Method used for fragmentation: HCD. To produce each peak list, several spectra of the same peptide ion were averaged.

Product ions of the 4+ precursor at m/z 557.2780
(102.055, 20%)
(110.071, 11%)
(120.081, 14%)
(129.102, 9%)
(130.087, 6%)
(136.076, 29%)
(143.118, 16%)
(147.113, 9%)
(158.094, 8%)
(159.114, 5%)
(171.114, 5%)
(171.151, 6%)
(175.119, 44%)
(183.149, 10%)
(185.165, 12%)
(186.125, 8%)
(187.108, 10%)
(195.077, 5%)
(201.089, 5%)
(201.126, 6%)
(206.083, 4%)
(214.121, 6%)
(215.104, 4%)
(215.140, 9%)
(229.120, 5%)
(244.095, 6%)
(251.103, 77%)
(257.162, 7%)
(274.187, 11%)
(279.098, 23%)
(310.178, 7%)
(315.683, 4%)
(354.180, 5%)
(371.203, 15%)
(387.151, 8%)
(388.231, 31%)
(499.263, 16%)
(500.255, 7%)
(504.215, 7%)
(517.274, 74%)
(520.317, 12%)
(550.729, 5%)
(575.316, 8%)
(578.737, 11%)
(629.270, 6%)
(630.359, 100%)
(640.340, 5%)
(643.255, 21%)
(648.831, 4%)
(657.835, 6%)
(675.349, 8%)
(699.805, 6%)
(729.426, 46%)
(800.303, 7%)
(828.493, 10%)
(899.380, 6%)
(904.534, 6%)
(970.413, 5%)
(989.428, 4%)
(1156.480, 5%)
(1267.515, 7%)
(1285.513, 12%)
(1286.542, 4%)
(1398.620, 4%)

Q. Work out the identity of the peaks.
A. 175.119 is y(1) +R | 274.187 is y(2) +V | 388.231 is y(3) +N | 517.274 is y(4) +E | 630.359 is y(5) +L | 315.683 is y(5)^2 | 729.426 is y(6) +V | 828.493 is y(7) +V | 279.098 is b(2) +DY | 800.303 is b(7) | 899.380 is b(8) +V | 970.413 is b(9) +A | 1156.480 is b(11) +EG | 1285.513 is b(12) +E | 158.094 is y(1)-17 | 257.162 is y(2)-17 | 371.203 is y(3)-17 | 499.263 is y(4)-18 | 1267.515 is b(12)-18 | 251.103 is a(2) | 143.118 is internal-VA-28 | 171.114 is internal-VA | 186.125 is internal-NV-28 | 201.089 is internal-AE | 201.126 is internal-LD-28 | 214.121 is internal-NV | 229.120 is internal-LD | 244.095 is internal-EN | 387.151 is internal-AEGE | 102.055 is imm(E) | 136.076 is imm(Y)

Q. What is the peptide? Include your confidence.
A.
* DYLDGVDVAEGELVVLENVR with a sodium ion in place of a proton (+21.982 Da) (unlocalised) (confident, 99%)

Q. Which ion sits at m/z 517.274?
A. m/z 517.274 = y(4); the last 4 residues (ENVR), charge 1+.

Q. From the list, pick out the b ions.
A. b2, b7, b8, b9, b11 and b12.

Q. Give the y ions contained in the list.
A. y1, y2, y3, y4, y5, y6 and y7.

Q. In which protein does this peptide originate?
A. Phosphoglycerate kinase (pgk, P0A799), residues 94 to 113.